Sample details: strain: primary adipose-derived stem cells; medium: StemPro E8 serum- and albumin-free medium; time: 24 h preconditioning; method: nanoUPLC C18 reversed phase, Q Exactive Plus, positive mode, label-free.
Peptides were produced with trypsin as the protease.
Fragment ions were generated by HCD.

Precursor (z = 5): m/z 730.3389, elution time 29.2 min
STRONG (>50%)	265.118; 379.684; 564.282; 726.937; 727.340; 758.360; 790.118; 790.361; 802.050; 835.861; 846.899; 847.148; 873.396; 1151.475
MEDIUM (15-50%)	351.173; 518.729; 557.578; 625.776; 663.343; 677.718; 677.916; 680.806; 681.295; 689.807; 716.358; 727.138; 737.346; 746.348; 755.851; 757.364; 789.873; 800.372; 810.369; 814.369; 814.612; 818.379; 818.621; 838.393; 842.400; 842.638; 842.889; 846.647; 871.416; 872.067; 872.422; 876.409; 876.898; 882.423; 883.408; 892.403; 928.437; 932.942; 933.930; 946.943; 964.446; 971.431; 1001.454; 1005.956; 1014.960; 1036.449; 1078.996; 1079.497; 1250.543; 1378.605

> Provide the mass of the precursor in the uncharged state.
Computed: 3646.658 Da. Method: (m/z − 1.00728) × 5.

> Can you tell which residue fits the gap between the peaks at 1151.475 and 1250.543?
Subtraction gives 99.068, which matches the residue mass of valine (V) (99.068).

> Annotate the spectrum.
564.282: y4 | 351.173: y5(2+) +H | 758.360: y6 +G | 379.684: y6(2+) | 1036.449: y8 +YD | 518.729: y8(2+) | 1151.475: y9 +D | 1250.543: y10 +V | 625.776: y10(2+) | 1378.605: y11 +Q | 689.807: y11(2+) | 746.348: y12(2+) +I | 882.423: y15(2+) +GSK | 932.942: y16(2+) +T | 265.118: b2 +TY | 755.851: b12(2+) | 835.861: b13(2+) +C(cam) | 557.578: b13(3+) | 892.403: b14(2+) +L | 971.431: b16(2+) +TG | 1014.960: b17(2+) +S | 1078.996: b18(2+) +K | 757.364: b19(3+) +I | 871.416: b22(3+) +QVD | 680.806: y11-18(2+) | 681.295: y11-17(2+) | 737.346: y12-18(2+) | 933.930: b15-18(2+) | 1005.956: b17-18(2+) | 726.937: precursor-17(5+) | 727.138: precursor-17(5+) iso1 | 727.340: precursor-17(5+) iso2 | 1079.497: b18(2+) iso1

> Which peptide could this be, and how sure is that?
TYLNHC(cam)ELHRDAC(cam)LTGSKIQVDYDGHC(cam)KEK (99%)